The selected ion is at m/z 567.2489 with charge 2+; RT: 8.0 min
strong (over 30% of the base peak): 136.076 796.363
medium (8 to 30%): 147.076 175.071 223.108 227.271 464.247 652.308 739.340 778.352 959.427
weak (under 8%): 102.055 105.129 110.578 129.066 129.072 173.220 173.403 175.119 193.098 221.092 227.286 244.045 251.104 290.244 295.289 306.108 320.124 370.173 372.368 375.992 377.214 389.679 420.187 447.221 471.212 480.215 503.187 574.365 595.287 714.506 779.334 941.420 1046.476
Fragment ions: Y immonium at 136.076 | a_2 at 147.076 | b_2 at 175.071 | y_1 at 175.119 | int YG-CO at 193.098 | int YG at 221.092 | int SY-CO at 223.108 | int SY at 251.104 | b_3-H2O at 320.124 | y_7++ at 370.173 | y_3 at 377.214 | y_8-H2O++ at 389.679 | y_4-NH3 at 447.221 | y_4 at 464.247 | y_9-H2O++ at 471.212 | y_9++ at 480.215 | y_5 at 595.287 | y_6 at 652.308 | y_7 at 739.340 | y_8-H2O at 778.352 | y_8-NH3 at 779.334 | y_8 at 796.363 | y_9-H2O at 941.420 | y_9 at 959.427
Best candidate: SSYGSGMSTTR
ID confidence: 0.99
Not ruled out: none
Mods: none | Precursor error: +1.2 ppm | Matched intensity: 89% | Bond coverage: 8 of 10 | Measured neutral mass: 1132.483 Da | Termini: one end was not made by the enzyme

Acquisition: Digestion was done with trypsin. Which fragmentation method? HCD.